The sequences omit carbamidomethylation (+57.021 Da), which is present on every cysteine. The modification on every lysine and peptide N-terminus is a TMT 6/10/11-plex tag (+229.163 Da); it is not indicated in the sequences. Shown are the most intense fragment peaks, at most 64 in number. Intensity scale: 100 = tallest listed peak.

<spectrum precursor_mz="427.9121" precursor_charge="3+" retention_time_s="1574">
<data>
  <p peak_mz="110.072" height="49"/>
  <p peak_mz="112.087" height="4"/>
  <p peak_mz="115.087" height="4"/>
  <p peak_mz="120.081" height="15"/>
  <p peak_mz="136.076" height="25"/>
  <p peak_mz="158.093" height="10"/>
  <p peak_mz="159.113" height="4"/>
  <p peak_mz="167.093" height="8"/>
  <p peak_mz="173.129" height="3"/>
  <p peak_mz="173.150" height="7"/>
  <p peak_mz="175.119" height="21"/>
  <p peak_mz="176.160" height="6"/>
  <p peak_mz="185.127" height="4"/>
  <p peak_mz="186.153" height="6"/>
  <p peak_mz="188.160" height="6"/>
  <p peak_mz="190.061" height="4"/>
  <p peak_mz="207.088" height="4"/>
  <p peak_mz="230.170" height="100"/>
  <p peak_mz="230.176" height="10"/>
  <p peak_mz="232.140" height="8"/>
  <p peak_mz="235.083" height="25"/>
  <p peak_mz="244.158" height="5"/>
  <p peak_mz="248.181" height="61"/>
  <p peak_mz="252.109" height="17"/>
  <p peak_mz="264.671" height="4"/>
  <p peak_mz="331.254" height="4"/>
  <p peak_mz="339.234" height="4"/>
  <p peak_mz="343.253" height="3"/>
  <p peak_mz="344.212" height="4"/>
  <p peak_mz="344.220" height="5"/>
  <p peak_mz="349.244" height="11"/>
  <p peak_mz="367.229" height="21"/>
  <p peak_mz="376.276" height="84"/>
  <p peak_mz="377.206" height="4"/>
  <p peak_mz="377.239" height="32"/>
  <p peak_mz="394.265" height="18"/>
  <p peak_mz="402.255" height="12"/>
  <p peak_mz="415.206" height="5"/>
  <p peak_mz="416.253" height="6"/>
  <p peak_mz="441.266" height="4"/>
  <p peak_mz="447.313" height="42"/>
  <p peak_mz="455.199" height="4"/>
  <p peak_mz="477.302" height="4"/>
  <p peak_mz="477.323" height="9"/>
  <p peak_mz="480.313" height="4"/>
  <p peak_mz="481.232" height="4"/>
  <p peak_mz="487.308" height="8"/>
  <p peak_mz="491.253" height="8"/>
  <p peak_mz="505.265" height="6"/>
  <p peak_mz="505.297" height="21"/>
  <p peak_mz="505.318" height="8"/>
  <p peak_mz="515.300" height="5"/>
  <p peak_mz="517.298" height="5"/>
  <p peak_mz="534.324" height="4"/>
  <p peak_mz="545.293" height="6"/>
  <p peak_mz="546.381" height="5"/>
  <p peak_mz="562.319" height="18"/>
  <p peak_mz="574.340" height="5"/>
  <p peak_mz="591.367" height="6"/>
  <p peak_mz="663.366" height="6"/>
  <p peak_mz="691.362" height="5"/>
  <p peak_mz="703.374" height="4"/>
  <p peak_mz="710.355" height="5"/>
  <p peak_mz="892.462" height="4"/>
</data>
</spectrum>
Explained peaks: 376.276 is y1 +K | 477.323 is y2 +T | 591.367 is y3 +N | 377.239 is b1 +F | 505.297 is b2 +Q | 562.319 is b3 +G | 691.362 is b4 +E | 574.340 is y3-NH3 | 545.293 is b3-NH3 | 349.244 is a1 | 477.302 is a2 | 534.324 is a3 | 663.366 is a4 | 120.081 is imm F | 230.170 is cleaved tag
Peptide: FQGENTK (0.98)
Calculated monoisotopic mass: 1280.7130 Da; Precursor mass error: +1.1 ppm; Intensity explained: 40%; Order not fixed by the main ion series: none

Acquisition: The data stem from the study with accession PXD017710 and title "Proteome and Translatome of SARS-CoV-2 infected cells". The sample was obtained from Homo sapiens. Experimental condition: run type: fraction series; material: cells; fraction: 4. Proteins were digested with trypsin. The instrument was Q Exactive HF, and the fragmentation method was HCD.